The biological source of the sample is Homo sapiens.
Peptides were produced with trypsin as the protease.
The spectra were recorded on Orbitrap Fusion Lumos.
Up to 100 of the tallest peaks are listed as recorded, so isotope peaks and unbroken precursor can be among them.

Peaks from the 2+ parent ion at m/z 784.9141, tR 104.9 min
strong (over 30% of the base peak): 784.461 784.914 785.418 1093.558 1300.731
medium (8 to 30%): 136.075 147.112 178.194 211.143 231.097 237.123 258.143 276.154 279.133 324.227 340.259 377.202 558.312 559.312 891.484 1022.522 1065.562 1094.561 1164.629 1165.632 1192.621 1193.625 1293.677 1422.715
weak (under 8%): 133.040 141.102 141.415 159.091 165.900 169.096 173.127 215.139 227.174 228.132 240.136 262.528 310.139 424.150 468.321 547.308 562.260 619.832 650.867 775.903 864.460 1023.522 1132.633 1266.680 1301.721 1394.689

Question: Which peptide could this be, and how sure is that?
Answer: [Gln->pyro-Glu]-QQWRPVLMAVTEK - confident, 99%

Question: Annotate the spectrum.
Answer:
147.112	y1
159.091	W immonium
231.097	int TE
258.143	y2-H2O
276.154	y2
377.202	y3
547.308	y5
775.903	parent-H2O(2+)
784.914	parent(2+)
785.418	parent(2+) M+1
891.484	b7
1022.522	b8
1023.522	b8 M+1
1065.562	a9
1093.558	b9
1094.561	b9 M+1
1164.629	a10
1165.632	a10 M+1
1192.621	b10
1193.625	b10 M+1
1293.677	b11
1422.715	b12

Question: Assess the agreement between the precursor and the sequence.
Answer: The calculated m/z is 784.9163, so the error is -2.8 ppm.